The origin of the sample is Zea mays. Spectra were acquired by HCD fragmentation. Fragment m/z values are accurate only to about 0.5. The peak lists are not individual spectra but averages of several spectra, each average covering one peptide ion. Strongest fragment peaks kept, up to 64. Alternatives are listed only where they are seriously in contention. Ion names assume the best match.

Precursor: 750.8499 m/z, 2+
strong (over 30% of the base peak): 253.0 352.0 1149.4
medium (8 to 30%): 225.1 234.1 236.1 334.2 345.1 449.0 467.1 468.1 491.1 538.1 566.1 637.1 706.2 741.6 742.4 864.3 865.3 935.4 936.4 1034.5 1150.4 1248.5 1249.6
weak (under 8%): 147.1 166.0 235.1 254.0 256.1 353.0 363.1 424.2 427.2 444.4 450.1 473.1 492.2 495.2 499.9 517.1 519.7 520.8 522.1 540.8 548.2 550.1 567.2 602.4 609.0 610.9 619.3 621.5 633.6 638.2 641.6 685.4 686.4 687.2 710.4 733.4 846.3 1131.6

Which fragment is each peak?
y1 +K = 147.1 | y2 +S = 234.1 | y3 +E = 363.1 | y5 +GA = 491.1 | y7 +SQ = 706.2 | y9 +GT = 864.3 | y10 +A = 935.4 | y11 +V = 1034.5 | y12 +D = 1149.4 | y13 +V = 1248.5 | b2 +DH = 253.0 | b3 +V = 352.0 | b4 +D = 467.1 | b5 +V = 566.1 | b6 +A = 637.1 | y5-H2O = 473.1 | y9-H2O = 846.3 | y12-H2O = 1131.6 | b4-H2O = 449.0 | b5-H2O = 548.2 | a2 = 225.1 | a5 = 538.1 | parent-H2O++ = 741.6 | b3 13C = 353.0 | b4 13C = 468.1 | y5 13C = 492.2 | b5 13C = 567.2 | b6 13C = 638.2 | y9 13C = 865.3 | y10 13C = 936.4 | y12 13C = 1150.4 | y13 13C = 1249.6

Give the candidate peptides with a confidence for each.
#1 DHVDVAGTSQGAESK | confident, 99%

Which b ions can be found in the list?
b2, b3, b4, b5 and b6.